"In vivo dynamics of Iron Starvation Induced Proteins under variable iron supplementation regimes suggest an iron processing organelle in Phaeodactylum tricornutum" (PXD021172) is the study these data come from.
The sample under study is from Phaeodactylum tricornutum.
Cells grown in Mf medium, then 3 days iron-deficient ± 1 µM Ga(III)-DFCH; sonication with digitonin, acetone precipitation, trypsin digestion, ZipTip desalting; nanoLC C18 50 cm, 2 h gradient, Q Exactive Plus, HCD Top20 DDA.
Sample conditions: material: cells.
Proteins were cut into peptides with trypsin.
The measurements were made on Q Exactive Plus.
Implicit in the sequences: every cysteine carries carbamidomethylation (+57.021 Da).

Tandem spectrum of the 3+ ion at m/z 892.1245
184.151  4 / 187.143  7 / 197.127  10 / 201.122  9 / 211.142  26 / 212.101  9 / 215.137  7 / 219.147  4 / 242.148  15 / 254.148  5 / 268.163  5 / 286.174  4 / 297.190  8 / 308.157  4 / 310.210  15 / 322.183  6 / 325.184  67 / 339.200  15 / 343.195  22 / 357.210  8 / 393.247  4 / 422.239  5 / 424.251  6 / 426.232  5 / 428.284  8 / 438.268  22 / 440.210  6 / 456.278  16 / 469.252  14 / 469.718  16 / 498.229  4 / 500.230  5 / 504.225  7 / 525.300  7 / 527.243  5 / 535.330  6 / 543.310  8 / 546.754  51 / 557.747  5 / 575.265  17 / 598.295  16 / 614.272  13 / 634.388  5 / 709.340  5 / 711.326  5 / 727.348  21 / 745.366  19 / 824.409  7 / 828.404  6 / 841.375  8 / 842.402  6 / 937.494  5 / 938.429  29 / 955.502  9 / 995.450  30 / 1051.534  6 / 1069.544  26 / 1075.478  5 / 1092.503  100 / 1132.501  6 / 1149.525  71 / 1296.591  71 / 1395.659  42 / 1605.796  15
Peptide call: AAVTLSSDPINPIVFGPGPNEEFFR
Conf.: 0.99
Next best: none in contention
Elemental formula: C123H184N30O37; Calculated monoisotopic mass: 2673.3439 Da; Precursor error: +2.9 ppm; Backbone bonds with an ion: 17 of 24; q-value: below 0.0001; Taxon: Phaeodactylum tricornutum; Residues whose order the peaks leave open: A1-V3, S7-D8, P9-I10, P12-I13, N20-E21, F24-R25
Fragment assignments: y9 = 1092.503, y11 = 1296.591, y10 = 1149.525, b4-H2O = 325.184, y9++ = 546.754, y12 = 1395.659, y8 = 995.450, y7 = 938.429, internal-PI = 211.142, b11 = 1069.544, b4 = 343.195, b5-H2O = 438.268, b8 = 745.366, y10++ = 575.265, y7++ = 469.718, y4 = 598.295, b5 = 456.278, y14 = 1605.796, b3 = 242.148, internal-PIV = 310.210, y3 = 469.252, internal-TL-H2O = 197.127, internal-VT = 201.122, internal-NP = 212.101, b10 = 955.502, y6 = 841.375, b6 = 543.310, a5 = 428.284, internal-TL-CO = 187.143, b6-H2O = 525.300, b9-H2O = 824.409, internal-TL = 215.137, internal-DPIN = 440.210, y2 = 322.183, y10-NH3 = 1132.501, b11-H2O = 1051.534, internal-NPIV = 424.251, y9-NH3 = 1075.478, internal-PINPIV = 634.388, b10-H2O = 937.494, internal-PINP = 422.239, y8++ = 498.229